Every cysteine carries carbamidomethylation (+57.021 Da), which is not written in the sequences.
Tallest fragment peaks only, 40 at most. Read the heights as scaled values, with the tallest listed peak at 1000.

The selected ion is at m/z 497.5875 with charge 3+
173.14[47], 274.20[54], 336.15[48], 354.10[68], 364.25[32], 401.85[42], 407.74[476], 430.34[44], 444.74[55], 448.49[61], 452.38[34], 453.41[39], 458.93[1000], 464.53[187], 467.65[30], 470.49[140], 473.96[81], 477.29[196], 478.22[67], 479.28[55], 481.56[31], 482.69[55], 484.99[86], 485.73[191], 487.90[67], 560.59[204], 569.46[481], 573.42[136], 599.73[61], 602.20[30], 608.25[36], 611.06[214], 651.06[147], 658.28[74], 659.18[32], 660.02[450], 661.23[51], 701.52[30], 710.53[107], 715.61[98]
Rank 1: ATT[Phospho]PTPDKEPLLK (prob. 0.80); else ATTPT[Phospho]PDKEPLLK (prob. 0.20)
The doubt is over which residue is modified.
What each peak is under the best match: 569.46 y10++, 407.74 y11-H3PO4+++, 660.02 y11++, 611.06 y11-H3PO4++, 651.06 y11-H2O++, 470.49 y4, 710.53 y12++ or y6-NH3, 354.10 b3, 336.15 b3-H2O, 173.14 b2, 453.41 y4-NH3

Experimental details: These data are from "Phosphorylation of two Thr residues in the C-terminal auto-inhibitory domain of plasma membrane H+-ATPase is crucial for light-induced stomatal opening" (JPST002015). The specimen is from Arabidopsis thaliana. Conditions of this sample: material: guard cell protoplasts; extract: phosphopeptides (HAMMOC enrichment). Protease used: trypsin. What were the spectra measured on? LTQ Orbitrap. MS2 resolution: low (0.5 m/z tolerance).